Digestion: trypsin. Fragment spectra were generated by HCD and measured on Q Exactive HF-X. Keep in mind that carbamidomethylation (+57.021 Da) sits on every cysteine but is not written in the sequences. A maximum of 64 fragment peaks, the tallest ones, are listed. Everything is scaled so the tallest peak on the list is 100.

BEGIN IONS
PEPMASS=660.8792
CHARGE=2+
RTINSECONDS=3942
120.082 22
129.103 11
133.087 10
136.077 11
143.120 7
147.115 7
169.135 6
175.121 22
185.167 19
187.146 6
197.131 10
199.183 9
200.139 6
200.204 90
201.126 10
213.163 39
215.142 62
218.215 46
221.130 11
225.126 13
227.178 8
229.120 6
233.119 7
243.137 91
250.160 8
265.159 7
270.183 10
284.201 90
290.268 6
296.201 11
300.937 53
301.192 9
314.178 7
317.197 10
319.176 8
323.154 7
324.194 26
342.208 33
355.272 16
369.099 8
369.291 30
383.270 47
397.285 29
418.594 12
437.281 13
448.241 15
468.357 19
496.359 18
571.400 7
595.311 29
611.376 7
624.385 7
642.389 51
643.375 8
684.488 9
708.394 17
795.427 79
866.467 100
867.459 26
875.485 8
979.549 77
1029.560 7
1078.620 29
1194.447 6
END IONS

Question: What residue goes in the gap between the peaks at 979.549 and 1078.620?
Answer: Delta = 99.071; match: valine (V) (residue mass 99.068).

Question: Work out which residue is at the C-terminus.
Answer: R, arginine.

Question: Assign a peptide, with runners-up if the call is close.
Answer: ELVLASLFMAAR
Certainty: 99%
Lower-ranked matches: none

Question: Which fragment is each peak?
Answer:
* 866.467 = y8
* 243.137 = b2
* 284.201 = VLA internal
* 795.427 = y7
* 979.549 = y9
* 215.142 = a2
* 213.163 = LV internal
* 342.208 = b3
* 595.311 = y5
* 1078.620 = y10
* 397.285 = LVLA internal
* 324.194 = b3-H2O
* 175.121 = y1
* 120.082 = imm(F)
* 185.167 = LV-CO internal
* 708.394 = y6
* 448.241 = y4
* 437.281 = b4-H2O
* 225.126 = b2-H2O
* 201.126 = SL internal
* 317.197 = y3

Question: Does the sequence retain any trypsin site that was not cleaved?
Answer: There are none.

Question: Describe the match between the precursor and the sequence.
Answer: The theoretical m/z is 660.8708, which gives an error of +12.6 ppm.

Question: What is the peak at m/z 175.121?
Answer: The ion observed at m/z 175.121 is y1. It represents the last residue (R), charge 1+.

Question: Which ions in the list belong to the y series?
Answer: y1, y3, y4, y5, y6, y7, y8, y9 and y10.